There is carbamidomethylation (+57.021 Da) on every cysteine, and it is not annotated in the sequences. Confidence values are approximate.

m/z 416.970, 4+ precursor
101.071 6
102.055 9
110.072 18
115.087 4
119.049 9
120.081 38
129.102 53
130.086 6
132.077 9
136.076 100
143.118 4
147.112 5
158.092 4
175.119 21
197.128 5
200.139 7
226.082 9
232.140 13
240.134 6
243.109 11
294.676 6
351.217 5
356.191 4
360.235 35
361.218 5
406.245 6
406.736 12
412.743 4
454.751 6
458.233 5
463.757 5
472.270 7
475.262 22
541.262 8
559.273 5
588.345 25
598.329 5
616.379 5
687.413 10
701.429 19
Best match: AKEETYNQLLDKGR - almost certain, 99%
Formula: C71H117N21O25; Matched intensity: 62%; From protein: Microtubule-actin cross-linking factor 1, isoforms 6/7 (MACF1, O94854); Location: 2511-2524
Explained peaks: 136.076 (imm. Y), 360.235 (y3), 588.345 (y5), 475.262 (y4), 175.119 (y1), 701.429 (y6), 232.140 (y2), 406.736 (y7-17^2+), 243.109 (int(NQ)), 102.055 (imm. E), 541.262 (b5-18), 200.139 (b2), 472.270 (y8^2+), 101.071 (imm. Q), 294.676 (y5^2+), 406.245 (y7-18^2+), 463.757 (y8-17^2+), 351.217 (y6^2+), 559.273 (b5), 158.092 (y1-17), 356.191 (int(NQL))

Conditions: The sample was obtained from Homo sapiens. Sample conditions: strain: primary human umbilical vein endothelial cells (HUVEC); material: cells; extract: nuclear protein fraction; treatment: untreated control; method: Q Exactive, data-dependent label-free. Digestion protease: trypsin. The data were collected using HCD fragmentation.